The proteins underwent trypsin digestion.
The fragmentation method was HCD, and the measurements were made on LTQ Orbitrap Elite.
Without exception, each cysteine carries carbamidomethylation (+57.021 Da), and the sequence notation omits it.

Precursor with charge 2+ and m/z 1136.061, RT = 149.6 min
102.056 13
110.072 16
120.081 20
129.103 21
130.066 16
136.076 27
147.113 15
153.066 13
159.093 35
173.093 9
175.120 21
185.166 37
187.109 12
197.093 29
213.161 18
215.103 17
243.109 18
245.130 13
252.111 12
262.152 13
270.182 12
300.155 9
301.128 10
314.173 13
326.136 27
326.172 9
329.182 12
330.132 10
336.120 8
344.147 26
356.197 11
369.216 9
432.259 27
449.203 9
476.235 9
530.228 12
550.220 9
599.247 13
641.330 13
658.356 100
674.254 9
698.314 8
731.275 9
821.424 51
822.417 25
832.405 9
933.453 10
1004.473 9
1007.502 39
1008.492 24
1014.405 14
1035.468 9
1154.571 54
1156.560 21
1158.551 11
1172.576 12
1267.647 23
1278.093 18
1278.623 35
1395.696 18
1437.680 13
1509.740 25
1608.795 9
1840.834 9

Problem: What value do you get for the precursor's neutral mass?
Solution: By the relation M = (m/z − 1.00728) × 2, M is 2270.107 Da.

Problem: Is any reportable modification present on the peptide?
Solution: No modification to report.

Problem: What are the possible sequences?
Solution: {"VIGYDDVNQLFWYPEGISR": "99%"}

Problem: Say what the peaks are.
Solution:
- 102.056: imm. E
- 120.081: imm. F
- 136.076: imm. Y
- 159.093: imm. W
- 175.120: y1
- 185.166: a2
- 187.109: int. DV-CO
- 213.161: b2
- 215.103: int. DV
- 243.109: int. NQ
- 262.152: y2
- 270.182: b3
- 300.155: int. EGI
- 330.132: int. DDV
- 336.120: int. GYD
- 356.197: int. NQL
- 432.259: y4
- 449.203: int. IGYD
- 641.330: y6-NH3
- 658.356: y6
- 821.424: y7
- 1004.473: b9
- 1007.502: y8
- 1154.571: y9
- 1267.647: y10
- 1395.696: y11
- 1509.740: y12

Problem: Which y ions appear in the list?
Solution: y1, y2, y4, y6, y7, y8, y9, y10, y11 and y12.

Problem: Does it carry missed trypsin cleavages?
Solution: None were missed.

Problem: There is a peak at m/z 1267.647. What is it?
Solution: m/z 1267.647: y10, the last 10 residues (LFWYPEGISR), charge 1+.